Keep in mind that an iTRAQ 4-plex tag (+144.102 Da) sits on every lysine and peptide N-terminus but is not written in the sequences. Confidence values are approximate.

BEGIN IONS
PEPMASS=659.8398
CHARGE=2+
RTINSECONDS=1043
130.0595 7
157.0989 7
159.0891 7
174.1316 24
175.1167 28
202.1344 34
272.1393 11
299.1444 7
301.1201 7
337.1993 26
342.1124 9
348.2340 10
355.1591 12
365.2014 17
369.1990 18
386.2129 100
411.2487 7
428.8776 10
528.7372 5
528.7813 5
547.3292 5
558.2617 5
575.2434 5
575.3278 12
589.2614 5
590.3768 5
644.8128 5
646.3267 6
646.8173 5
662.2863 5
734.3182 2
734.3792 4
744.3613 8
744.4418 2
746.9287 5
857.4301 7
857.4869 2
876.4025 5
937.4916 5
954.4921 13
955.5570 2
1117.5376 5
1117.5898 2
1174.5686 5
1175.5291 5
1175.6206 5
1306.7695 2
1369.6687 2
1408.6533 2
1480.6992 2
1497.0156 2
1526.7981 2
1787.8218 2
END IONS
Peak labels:
159.0891: Imm-W
174.1316: a1
175.1167: y1
202.1344: b1
272.1393: y2-NH3
337.1993: a2
365.2014: b2
369.1990: y3-NH3
386.2129: y3
547.3292: a4
558.2617: y5
575.3278: b4
744.3613: y6
857.4301: y7
954.4921: y8
1117.5376: y9
Top candidate: GYPIWGDPNR (0.99)
Mods: only the fixed ones
Error: +4.8 ppm
Matched intensity: 64%
Cleavages seen: 7 of 9
From protein: D-isomer specific 2-hydroxyacid dehydrogenase, NAD-binding protein (COLO4_17344, A0A1R3JD42)
Residues: 321-330
Observed mass: 1317.665 Da
Order taken from the database: G6-D7, P8-N9

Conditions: The sample originates from Corchorus olitorius. Experimental condition: run type: fraction series; material: seedling extracellular matrix; extract: CaCl2-extracted cell wall proteins; itraq mix: uninfected control (114), Macrophomina phaseolina infected 24 h (115), 48 h (116), 96 h (117); fraction: SCX fraction 6. Cleaved with trypsin. Instrument = TripleTOF 6600.